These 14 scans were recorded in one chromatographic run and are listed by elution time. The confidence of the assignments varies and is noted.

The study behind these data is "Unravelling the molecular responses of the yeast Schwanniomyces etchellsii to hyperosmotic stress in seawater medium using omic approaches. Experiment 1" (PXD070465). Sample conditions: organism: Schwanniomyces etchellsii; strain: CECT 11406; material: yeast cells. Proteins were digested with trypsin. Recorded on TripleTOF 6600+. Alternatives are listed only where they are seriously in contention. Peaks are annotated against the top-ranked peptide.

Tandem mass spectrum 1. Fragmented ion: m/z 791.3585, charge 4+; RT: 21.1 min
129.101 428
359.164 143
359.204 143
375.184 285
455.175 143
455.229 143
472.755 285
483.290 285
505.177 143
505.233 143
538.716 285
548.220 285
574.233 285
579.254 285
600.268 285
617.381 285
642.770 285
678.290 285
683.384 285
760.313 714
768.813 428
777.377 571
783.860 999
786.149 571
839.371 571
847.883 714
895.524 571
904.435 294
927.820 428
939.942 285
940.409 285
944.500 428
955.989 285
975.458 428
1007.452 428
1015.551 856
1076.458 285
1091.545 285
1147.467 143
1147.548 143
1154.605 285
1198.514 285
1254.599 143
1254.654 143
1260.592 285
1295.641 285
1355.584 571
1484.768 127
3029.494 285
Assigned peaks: 642.770 (b12^2), 678.290 (b13^2), 777.377 (y6), 783.860 (y13^2), 839.371 (y14-NH3^2), 847.883 (y14^2), 904.435 (y15^2), 939.942 (y16^2), 975.458 (y17^2), 1007.452 (y26^3), 1355.584 (b13)
Candidate peptides:
* AAAEYEKGDYDAAIQTC(+57.02)QTAIDEGREMR: 90%

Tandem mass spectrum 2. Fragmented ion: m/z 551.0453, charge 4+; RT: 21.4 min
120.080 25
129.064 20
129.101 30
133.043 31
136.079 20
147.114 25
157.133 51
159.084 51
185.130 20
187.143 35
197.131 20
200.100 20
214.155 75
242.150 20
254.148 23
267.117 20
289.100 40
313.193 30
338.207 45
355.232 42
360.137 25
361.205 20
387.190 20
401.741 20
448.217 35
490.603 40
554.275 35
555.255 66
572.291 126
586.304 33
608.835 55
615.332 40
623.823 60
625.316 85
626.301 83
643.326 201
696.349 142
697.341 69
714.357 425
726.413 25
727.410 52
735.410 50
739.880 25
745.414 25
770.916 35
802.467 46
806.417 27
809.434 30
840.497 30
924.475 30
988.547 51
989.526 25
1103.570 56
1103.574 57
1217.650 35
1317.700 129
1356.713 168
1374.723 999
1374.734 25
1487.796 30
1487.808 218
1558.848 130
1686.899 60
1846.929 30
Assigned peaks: 129.064 (internal GA), 129.101 (y1-H2O), 133.043 (Imm-C(cam)), 147.114 (y1), 157.133 (internal AI-CO), 185.130 (internal AI), 214.155 (a2), 242.150 (b2), 338.207 (b3-NH3), 355.232 (b3), 387.190 (internal GTID), 401.741 (y6^2), 554.275 (b5-H2O), 555.255 (b5-NH3), 572.291 (b5), 608.835 (y10^2), 615.332 (a6), 625.316 (b6-H2O), 626.301 (b6-NH3), 643.326 (b6), 696.349 (b7-H2O), 697.341 (b7-NH3), 714.357 (b7), 735.410 (y13-H2O^2), 770.916 (y14-H2O^2), 802.467 (y6), 809.434 (b8-H2O), 988.547 (y8), 1103.570 (y9), 1317.700 (y11), 1356.713 (y12-H2O), 1374.723 (y12), 1487.808 (y13), 1558.848 (y14), 1686.899 (y16), 1846.929 (y17)
Candidate peptides:
* QLLC(+57.02)GAAIGTIDADKERLEK: 99%

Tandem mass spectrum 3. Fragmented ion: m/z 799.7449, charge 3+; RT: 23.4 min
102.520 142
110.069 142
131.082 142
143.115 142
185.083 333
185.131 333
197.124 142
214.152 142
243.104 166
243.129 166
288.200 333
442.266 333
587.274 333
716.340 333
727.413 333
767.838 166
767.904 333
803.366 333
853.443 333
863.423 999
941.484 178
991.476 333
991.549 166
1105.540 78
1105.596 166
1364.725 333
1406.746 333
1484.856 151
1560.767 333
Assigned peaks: 110.069 (Imm-H), 288.200 (y2), 767.904 (b14^2), 863.423 (y7), 991.476 (y8), 1406.746 (b13)
Candidate peptides:
* EILHAYGIHSATIQPEFSDLR: 60%

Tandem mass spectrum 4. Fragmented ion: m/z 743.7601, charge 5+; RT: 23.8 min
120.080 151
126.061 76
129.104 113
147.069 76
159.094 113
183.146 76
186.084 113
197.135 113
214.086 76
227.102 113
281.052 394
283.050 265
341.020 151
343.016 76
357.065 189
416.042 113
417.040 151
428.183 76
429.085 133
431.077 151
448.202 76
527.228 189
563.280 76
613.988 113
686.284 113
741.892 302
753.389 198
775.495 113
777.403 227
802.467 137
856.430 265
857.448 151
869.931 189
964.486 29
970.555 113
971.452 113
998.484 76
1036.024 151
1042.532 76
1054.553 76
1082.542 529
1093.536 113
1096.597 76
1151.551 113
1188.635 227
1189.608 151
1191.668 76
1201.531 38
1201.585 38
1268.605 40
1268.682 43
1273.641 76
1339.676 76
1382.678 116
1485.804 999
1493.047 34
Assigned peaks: 120.080 (Imm-F), 129.104 (y1-H2O), 159.094 (Imm-W), 448.202 (internal WNF), 527.228 (internal PEWN), 613.988 (y17^3), 741.892 (y13^2), 775.495 (y6), 777.403 (y14^2), 856.430 (b8), 869.931 (y16^2), 998.484 (y19-H2O^2), 1036.024 (y20^2), 1054.553 (a10), 1082.542 (b10), 1093.536 (y21^2), 1268.605 (b11), 1382.678 (b12)
Candidate peptides:
* KPSSVEDLPEWNFDGSSTGQAPGHDSDVYLRPVK: 90%

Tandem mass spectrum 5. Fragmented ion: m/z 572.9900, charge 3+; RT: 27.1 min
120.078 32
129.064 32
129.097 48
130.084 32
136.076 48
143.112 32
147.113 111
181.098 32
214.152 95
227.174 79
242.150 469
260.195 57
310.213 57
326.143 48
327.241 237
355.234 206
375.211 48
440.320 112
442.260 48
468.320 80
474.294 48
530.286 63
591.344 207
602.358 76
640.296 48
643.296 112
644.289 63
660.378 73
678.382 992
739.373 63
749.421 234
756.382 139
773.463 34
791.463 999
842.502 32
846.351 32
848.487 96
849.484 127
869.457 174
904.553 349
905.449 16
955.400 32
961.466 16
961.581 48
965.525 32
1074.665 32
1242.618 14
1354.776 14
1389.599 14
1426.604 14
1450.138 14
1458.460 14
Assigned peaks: 120.078 (Imm-F), 147.113 (y1), 260.195 (y2), 375.211 (y6^2), 474.294 (y4), 602.358 (y5), 643.296 (b6), 739.373 (b7-NH3), 749.421 (y6), 756.382 (b7), 848.487 (y7), 869.457 (b8), 961.581 (y8), 1074.665 (y9)
Candidate peptides:
* KVEDGNILVFQVDIK: 99%

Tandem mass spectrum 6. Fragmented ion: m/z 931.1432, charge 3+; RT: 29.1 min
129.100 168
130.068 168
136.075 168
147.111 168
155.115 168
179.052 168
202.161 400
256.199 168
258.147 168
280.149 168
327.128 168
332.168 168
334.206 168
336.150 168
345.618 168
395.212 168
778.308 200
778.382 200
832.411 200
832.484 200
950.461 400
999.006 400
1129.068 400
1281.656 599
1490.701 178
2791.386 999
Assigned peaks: 129.100 (y1-H2O), 136.075 (Imm-Y), 147.111 (y1), 258.147 (y5-H2O^2), 778.382 (y8), 999.006 (y19^2), 1129.068 (y21^2), 1281.656 (y24^2)
Candidate peptides:
* KTAYAFLVGSEALYRDDLSASDLASK: 60%

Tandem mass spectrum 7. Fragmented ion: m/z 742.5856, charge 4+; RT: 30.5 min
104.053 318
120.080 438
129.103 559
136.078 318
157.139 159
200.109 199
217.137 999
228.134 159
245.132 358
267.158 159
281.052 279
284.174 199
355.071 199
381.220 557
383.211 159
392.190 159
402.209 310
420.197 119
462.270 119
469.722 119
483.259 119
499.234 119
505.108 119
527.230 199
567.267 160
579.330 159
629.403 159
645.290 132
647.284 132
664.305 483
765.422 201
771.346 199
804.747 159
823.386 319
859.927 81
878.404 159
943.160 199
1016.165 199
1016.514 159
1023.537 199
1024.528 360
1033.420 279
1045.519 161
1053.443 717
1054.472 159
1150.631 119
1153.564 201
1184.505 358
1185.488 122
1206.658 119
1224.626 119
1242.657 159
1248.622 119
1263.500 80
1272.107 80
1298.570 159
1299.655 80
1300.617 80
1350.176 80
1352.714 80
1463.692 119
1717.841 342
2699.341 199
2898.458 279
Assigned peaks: 104.053 (Imm-M), 120.080 (Imm-F), 136.078 (Imm-Y), 402.209 (b7^2), 469.722 (y7^2), 527.230 (y8^2), 579.330 (y4), 771.346 (b13^2), 823.386 (y6), 1033.420 (y16^2), 1053.443 (y8), 1184.505 (y9)
Candidate peptides:
* KYIFGGHVSEYMEELMDDDEEKFR: 90%

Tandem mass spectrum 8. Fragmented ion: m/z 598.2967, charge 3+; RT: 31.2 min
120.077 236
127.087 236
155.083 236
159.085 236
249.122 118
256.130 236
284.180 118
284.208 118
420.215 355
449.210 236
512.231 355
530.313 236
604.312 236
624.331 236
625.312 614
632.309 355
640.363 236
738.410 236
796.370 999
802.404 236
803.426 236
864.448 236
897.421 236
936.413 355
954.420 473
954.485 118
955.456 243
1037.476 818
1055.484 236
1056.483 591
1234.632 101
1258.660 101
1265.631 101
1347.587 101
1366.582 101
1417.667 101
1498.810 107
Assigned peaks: 127.087 (a2), 155.083 (b2), 249.122 (internal TF), 256.130 (a3), 449.210 (y7^2), 512.231 (b5), 625.312 (b6), 738.410 (b7), 796.370 (y6), 897.421 (y7), 936.413 (y8-H2O), 954.420 (y8), 1037.476 (y9-H2O), 1055.484 (y9)
Candidate peptides:
* GPEEVILTGTFDNWSK: 90%

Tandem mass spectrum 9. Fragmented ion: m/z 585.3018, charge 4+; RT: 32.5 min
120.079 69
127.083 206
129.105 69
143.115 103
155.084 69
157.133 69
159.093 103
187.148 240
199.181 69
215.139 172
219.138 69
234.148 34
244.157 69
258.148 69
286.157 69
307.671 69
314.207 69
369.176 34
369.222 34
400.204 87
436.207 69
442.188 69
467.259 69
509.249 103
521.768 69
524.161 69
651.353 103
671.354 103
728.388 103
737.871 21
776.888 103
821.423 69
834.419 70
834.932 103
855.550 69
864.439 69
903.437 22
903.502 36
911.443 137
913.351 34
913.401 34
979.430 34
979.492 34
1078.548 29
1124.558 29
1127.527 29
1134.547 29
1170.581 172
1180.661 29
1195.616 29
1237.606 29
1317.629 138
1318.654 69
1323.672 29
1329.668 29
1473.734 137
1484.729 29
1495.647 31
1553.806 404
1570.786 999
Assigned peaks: 120.079 (Imm-F), 159.093 (Imm-W), 187.148 (a2), 215.139 (b2), 286.157 (internal VW), 314.207 (b3), 651.353 (y6), 671.354 (b6), 776.888 (y14-H2O^2), 834.419 (y15^2), 911.443 (y17-NH3^2), 1170.581 (y10), 1317.629 (y11), 1473.734 (y13), 1570.786 (y14)
Candidate peptides:
* TIVWNGPPGVFEFDKFAQGTK: 90%

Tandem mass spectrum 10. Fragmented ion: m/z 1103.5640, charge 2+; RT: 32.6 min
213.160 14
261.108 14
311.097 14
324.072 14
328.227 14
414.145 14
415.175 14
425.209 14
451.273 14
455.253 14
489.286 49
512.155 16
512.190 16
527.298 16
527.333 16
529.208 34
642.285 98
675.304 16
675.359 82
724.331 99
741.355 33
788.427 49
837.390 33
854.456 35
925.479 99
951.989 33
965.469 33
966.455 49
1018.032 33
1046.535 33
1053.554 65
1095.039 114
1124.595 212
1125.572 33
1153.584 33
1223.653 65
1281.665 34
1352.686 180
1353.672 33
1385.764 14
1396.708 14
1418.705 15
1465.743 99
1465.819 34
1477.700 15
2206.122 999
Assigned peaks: 213.160 (internal LV), 489.286 (y4), 529.208 (b5), 642.285 (b6), 724.331 (b7-NH3), 741.355 (b7), 788.427 (y7), 925.479 (y8), 951.989 (y17-NH3^2), 965.469 (b9-H2O), 966.455 (b9-NH3), 1018.032 (y18^2), 1046.535 (y19^2), 1053.554 (y9), 1095.039 (precursor-NH3^2), 1124.595 (y10), 1153.584 (b11), 1223.653 (y11), 1281.665 (b12), 1352.686 (y12), 1418.705 (b13), 2206.122 (precursor)
Candidate peptides:
* NGDQNLVLEVAQHLGENTVR: 99%

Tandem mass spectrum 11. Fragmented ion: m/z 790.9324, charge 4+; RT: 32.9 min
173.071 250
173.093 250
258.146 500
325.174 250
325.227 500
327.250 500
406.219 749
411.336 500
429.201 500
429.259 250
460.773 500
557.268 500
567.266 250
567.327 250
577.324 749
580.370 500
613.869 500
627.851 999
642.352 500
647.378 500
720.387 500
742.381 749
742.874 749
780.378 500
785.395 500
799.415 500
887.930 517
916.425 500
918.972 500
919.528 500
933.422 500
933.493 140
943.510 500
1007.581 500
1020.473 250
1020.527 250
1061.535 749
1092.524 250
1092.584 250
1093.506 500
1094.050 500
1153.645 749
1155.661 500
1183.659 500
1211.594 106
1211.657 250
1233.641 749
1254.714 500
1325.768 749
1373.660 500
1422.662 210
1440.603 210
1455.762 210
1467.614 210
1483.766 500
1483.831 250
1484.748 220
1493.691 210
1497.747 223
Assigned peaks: 258.146 (y2-NH3), 406.219 (y3), 429.201 (internal DAEL), 460.773 (b9-NH3^2), 742.381 (y13^2), 919.528 (b9-H2O), 933.493 (y8), 1061.535 (y9), 1155.661 (b23-NH3^2), 1254.714 (b12), 1325.768 (b13), 1483.766 (y13)
Candidate peptides:
* KLVGNPQLSFVAAPALAPPEVQVDAELMQK: 60%

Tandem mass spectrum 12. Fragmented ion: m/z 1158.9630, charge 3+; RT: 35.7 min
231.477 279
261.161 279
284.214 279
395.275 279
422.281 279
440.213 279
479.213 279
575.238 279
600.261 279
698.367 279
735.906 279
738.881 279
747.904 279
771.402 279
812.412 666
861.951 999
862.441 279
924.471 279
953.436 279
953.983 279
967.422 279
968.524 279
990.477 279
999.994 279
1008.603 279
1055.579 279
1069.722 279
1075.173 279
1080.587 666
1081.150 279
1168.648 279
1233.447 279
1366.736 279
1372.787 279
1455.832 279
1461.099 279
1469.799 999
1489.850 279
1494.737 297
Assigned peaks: 440.213 (internal PENV), 698.367 (b13^2), 738.881 (b14-H2O^2), 747.904 (b14^2), 812.412 (b15^2), 861.951 (b16^2), 924.471 (b9-H2O), 1055.579 (b10), 1469.799 (y14)
Candidate peptides:
* IVDGLNKSDLPENVEVVIAPPAPYLALAVSENK: 60%

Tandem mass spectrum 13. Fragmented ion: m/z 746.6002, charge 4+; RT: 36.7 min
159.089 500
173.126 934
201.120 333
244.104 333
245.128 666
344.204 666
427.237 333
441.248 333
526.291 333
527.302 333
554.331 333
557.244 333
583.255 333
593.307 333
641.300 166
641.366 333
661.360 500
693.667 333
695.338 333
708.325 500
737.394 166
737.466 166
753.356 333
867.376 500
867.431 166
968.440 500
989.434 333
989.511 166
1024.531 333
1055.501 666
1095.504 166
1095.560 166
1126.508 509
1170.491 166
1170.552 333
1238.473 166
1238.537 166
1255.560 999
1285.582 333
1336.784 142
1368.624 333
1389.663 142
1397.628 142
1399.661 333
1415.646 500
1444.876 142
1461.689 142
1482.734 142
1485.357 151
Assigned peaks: 159.089 (Imm-W), 173.126 (a2), 201.120 (b2), 427.237 (b4-H2O), 441.248 (internal PFVP), 554.331 (internal PFVPI), 593.307 (y4), 641.366 (b6), 867.376 (y6), 968.440 (y7), 1126.508 (y9), 1238.537 (y10-NH3), 1255.560 (y10), 1368.624 (y11)
Candidate peptides:
* TVPFVPISGWNGDNMIEASTNC(+57.02)PWYK: 90%

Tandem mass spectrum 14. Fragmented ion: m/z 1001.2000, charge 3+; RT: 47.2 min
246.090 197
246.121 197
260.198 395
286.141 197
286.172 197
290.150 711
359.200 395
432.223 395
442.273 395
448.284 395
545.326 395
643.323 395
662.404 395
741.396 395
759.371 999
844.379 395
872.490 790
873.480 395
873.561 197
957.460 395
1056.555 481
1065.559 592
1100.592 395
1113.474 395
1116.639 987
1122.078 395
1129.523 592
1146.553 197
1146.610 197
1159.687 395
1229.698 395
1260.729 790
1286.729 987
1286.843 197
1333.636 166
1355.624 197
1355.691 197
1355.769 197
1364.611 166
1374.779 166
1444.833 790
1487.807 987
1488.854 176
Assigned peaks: 260.198 (y2), 286.141 (internal GLD), 290.150 (b3), 432.223 (b5), 448.284 (y4), 662.404 (y6), 741.396 (b8-H2O), 872.490 (b9), 1056.555 (y20-H2O^2), 1065.559 (y20^2), 1100.592 (b11), 1122.078 (y21^2), 1229.698 (y11), 1286.729 (y12), 1355.769 (y13-H2O), 1487.807 (y14)
Candidate peptides:
* AFAAALDVIPMTLAENSGLDPIETLSTLK: 90%